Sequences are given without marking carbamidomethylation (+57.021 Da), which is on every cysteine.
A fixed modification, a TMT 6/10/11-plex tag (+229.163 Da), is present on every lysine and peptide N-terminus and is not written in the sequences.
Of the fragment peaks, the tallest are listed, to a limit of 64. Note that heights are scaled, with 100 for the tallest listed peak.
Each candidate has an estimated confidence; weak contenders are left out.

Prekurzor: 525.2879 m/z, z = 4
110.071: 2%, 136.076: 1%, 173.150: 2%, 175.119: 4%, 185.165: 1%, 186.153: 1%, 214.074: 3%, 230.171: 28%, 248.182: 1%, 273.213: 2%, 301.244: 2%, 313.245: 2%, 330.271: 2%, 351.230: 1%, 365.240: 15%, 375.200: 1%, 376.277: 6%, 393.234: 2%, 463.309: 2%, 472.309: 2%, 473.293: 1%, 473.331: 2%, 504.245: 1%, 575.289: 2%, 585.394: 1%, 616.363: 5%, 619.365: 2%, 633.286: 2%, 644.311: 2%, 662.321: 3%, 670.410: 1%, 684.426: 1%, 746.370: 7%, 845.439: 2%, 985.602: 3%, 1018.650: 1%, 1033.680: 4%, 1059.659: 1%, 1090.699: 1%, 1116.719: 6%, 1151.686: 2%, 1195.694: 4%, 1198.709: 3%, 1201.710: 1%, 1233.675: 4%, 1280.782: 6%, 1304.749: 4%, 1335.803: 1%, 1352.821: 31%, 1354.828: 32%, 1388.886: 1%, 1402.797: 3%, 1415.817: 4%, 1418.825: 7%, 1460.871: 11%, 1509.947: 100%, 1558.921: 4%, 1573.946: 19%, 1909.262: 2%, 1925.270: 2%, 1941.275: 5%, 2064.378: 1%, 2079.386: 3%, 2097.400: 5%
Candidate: ESESVDKVM(+15.99)DQK 90%
Elemental formula: C80[13C]12H155N18[15N]3O31S | Precursor mass error: -0.3 ppm | Explained intensity: 12% | Organism: Homo sapiens | Neutral mass: 2097.122 Da | Stretches of unproven order: E1-E3, V5-K7, V8-M9, D10-Q11
Ions assigned:
mz,ion
230.171,tag ion
376.277,y1
575.289,b3
619.365,y3
644.311,b4-H2O
662.321,b4
1233.675,b7

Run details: The biological source of the sample is Homo sapiens. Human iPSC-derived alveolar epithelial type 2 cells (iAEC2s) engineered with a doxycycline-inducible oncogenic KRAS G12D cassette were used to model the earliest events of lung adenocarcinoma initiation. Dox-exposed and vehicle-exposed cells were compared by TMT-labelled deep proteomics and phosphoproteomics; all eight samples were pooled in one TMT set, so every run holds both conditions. Protein cleavage by trypsin. The mass spectrometer was Q Exactive HF-X. The peak lists were processed by MaxQuant, which moves fragments of known charge to their 1+ m/z.